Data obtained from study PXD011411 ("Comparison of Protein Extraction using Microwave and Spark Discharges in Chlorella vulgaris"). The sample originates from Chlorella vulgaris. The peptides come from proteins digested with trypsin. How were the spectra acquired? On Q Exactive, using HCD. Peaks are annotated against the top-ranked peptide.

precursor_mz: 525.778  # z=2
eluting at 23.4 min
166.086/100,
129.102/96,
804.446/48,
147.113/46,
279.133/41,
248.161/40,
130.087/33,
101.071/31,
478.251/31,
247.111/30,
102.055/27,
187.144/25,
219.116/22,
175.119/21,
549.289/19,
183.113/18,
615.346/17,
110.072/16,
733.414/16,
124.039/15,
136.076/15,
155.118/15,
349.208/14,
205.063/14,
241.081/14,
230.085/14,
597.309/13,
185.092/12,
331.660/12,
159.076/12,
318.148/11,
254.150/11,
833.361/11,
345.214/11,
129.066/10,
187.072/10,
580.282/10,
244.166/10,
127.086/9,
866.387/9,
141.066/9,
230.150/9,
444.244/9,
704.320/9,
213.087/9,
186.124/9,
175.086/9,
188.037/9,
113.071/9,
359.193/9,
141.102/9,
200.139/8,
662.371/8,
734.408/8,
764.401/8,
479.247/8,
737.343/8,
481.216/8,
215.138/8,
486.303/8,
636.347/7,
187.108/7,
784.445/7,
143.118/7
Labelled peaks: y1 (147.113), y2 (248.161), y3 (349.208), y4 (478.251), y5 (549.289), y6 (662.371), y7 (733.414), y8 (804.446), b2 (247.111), b3 (318.148), y1-H2O (129.102), y1-NH3 (130.087), y2-H2O (230.150), b2-CH4SO (183.113), b3-CH4SO (254.150), a2 (219.116), immonium E (102.055)
Rank 1: VM[Oxidation]AAIAETTK
Est. probability: 99%
Monoisotopic mass: 1049.5427 Da
Matched intensity: 43%
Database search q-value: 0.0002
Precursor neutral mass: 1049.541 Da
Order taken from the database: V1-M2